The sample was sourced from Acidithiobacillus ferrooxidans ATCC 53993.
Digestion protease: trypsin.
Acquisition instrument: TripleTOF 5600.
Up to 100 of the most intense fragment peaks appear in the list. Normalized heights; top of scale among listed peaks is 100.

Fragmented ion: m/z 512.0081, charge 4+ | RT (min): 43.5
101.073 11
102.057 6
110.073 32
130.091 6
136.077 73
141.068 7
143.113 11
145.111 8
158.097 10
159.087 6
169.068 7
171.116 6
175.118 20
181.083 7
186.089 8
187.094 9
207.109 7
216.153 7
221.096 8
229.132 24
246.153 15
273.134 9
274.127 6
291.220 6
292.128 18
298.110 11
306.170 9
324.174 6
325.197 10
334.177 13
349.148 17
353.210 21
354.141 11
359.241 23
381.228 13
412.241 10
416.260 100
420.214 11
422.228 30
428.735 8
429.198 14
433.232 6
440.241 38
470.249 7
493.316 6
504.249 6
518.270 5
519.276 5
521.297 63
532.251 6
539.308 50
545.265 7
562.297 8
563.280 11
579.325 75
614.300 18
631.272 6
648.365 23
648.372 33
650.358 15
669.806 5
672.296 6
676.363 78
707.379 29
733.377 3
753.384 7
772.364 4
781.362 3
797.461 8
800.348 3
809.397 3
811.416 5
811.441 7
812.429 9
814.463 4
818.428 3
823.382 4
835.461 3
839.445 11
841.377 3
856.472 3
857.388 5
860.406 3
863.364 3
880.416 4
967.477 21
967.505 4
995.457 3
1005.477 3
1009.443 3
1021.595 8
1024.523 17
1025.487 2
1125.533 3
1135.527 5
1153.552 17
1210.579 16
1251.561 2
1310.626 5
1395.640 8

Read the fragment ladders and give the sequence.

Precursor record: m/z 512.0081 | charge 4+ | neutral mass 2044.003 Da.

Reading from the C-terminal end, the y series starts at water plus a proton (19.018):
y1 175.118: +156.100 = R
y2 246.153: +71.035 = A
y3 359.241: +113.088 = L/I
y4 416.260: +57.019 = G
y5 579.325: +163.065 = Y
y6 650.358: +71.033 = A
y7 707.379: +57.021 = G
Subtracting the last y ion from MH+: 1337.63 = a stretch that the mass alone does not identify

Reading from the N-terminal end, the b series starts at a proton (1.007):
b2 353.210: +352.203 = perhaps A + H, after taking off the terminal +144.10 (order unknown)
b3 440.241: +87.031 = S
b4 539.308: +99.067 = V
b5 676.363: +137.055 = H
b7 967.477: +291.114 = perhaps Q + Y (order unknown)
b(n) 1153.552: +186.075 = perhaps W, or A + D, or E + G (order unknown)
b(n) 1210.579: +57.027 = G
b(n) 1395.640: +185.061 = perhaps A + N, or G + Q (order unknown)

The complement of y 707.379 lies 128.06 from b 1210.579: Q

Together the steps give [352.203]SVH[291.114][186.075]GQGAYGLAR, with each open stretch written as its mass. Any L could be I.

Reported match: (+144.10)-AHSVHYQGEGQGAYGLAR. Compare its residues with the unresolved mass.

(+144.10)-AH weighs 352.198, for the gap of 352.203.
YQ weighs 291.122, for the gap of 291.114.
GE weighs 186.064, for the gap of 186.075.
The whole peptide comes to 2044.000 Da, against 2044.003 measured.

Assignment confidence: almost certain
Fragment assignments: imm(H) = 110.073, imm(Y) = 136.077, intact tag = 145.111, y1 = 175.118, int. QG = 186.089, y2-NH3 = 229.132, y2 = 246.153, int. YQ = 292.128, int. YGL = 334.177, int. YQG = 349.148, b2 = 353.210, y3 = 359.241, a3 = 412.241, y4 = 416.260, b6^2 = 420.214, b3-H2O = 422.228, b3 = 440.241, b8-NH3^2 = 504.249, b4-H2O = 521.297, b4 = 539.308, y5-NH3 = 562.297, y5 = 579.325, a5 = 648.365, y6 = 650.358, b11^2 = 669.806, b5 = 676.363, y7 = 707.379, y8-NH3 = 818.428, b7 = 967.477, b8 = 1024.523, b9-H2O = 1135.527, b9 = 1153.552, b10 = 1210.579, b12 = 1395.640